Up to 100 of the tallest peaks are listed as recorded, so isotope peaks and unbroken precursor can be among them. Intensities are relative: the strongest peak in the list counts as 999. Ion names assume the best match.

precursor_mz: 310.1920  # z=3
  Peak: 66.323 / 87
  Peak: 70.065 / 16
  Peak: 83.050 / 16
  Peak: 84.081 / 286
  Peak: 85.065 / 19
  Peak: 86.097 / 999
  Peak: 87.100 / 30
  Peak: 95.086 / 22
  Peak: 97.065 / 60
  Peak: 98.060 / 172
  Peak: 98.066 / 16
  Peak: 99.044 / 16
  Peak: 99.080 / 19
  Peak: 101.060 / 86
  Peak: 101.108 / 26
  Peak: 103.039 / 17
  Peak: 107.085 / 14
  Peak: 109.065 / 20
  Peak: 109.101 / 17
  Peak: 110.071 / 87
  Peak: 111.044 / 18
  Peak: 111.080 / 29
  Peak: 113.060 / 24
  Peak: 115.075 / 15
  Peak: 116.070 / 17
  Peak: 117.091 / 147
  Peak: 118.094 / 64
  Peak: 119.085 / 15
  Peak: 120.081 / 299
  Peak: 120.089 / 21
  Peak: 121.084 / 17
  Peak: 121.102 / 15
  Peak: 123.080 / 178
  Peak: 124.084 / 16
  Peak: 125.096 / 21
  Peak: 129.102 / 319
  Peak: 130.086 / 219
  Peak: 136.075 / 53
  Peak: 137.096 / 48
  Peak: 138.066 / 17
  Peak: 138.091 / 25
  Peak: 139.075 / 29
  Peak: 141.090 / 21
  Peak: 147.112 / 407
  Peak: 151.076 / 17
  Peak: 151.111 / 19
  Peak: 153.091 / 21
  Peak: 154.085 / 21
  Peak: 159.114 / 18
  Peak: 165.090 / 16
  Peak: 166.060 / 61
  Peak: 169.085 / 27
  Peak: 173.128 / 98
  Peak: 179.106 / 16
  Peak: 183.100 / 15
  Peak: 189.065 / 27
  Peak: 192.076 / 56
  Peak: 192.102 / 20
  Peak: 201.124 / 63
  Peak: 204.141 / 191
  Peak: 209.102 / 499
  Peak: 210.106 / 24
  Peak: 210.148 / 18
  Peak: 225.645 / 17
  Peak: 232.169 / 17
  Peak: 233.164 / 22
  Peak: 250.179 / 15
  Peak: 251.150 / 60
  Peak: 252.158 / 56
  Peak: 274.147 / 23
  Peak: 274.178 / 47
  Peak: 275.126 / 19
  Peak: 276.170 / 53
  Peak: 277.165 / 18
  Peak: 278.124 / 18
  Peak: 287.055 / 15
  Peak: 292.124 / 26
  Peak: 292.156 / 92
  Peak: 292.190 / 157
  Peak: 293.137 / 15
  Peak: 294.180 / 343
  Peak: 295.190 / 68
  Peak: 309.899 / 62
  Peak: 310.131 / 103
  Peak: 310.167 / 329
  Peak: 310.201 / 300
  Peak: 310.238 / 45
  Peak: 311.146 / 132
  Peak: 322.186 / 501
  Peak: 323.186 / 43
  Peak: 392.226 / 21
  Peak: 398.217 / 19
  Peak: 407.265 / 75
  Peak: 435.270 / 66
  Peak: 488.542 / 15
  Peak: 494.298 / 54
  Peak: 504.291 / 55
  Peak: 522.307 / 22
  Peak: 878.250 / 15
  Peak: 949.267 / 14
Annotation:
84.081: immonium K-NH3
86.097: immonium L/I
87.100: immonium L/I 13C
101.108: immonium K
110.071: immonium H
120.081: immonium F
121.084: immonium F 13C
129.102: y1-H2O
130.086: y1-NH3
147.112: y1
173.128: int LS-CO
201.124: int LS
209.102: b2
210.106: b2 13C
251.150: int HL
276.170: y2-H2O
294.180: y2
295.190: y5-H2O²⁺
322.186: b3
323.186: b3 13C
407.265: y3
435.270: b4
494.298: y4
504.291: b5-H2O
522.307: b5
Leading candidate: AHLLSLFK
ID confidence: 99%
Other candidates: none found
PTMs: none
Formula: C45H73N11O10
Mass error: -0.0 ppm
Cleavages seen: 6 of 7
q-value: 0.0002
Source protein: Scinderin (Scin, Q60604)
Protein positions: 480-487
Order taken from the database: A1-H2

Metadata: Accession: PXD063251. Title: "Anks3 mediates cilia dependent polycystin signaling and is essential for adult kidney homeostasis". Sample: Mus musculus. Sample details: strain: Pkd1 flox/flox; Pax8rtTA; TetOCre; material: primary kidney cell culture; extract: anti-Anks3 immunoprecipitate, 75 kDa gel band. Proteins were digested with trypsin. Data were collected on Q Exactive Plus.